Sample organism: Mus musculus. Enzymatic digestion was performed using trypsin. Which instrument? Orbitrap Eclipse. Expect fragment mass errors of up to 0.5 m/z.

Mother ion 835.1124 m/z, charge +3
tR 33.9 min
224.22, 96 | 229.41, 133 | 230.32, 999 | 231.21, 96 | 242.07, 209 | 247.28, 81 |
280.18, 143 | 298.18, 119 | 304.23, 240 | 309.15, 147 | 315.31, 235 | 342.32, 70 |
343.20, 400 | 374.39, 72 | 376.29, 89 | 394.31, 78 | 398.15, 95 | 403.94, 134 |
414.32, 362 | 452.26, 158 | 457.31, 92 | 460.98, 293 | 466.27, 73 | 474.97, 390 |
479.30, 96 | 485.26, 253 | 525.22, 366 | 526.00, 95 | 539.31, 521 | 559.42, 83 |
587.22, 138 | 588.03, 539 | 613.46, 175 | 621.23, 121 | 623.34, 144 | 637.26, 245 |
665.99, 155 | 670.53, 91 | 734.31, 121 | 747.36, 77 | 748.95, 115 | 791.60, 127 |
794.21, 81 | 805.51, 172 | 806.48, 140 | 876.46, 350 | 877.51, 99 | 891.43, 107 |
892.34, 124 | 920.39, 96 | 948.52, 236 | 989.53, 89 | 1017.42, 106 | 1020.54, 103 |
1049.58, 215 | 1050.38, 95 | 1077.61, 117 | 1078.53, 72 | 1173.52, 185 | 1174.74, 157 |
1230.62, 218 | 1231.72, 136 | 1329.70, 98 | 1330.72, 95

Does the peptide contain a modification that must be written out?
Yes. Present: a TMT 6/10/11-plex tag on the N-terminus, a TMT 6/10/11-plex tag on K1 and carbamidomethylation on C2.

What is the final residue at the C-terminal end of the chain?
Arginine, symbol R.

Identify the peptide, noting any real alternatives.
[TMT6plex]-K[TMT6plex]C[Carbamidomethyl]SNEPVGPSIAALTSEER 99%

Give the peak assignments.
y2 304.23, y5 621.23, y6 734.31, y7 805.51, y8 876.46, y9 989.53, y11 1173.52, y12 1230.62, y13 1329.70, b2 747.36, b2^2 374.39, b4 948.52, b4^2 474.97, b5 1077.61, y7-H2O^2 394.31, b10-H2O^2 748.95, a1 559.42, a5 1049.58, y8+i 877.51, b5+i 1078.53, y12+i 1231.72

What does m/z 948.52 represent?
Identity of m/z 948.52: b4 - the first 4 residues (KCSN), charge 1+.

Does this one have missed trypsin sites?
After K1; 1 in total.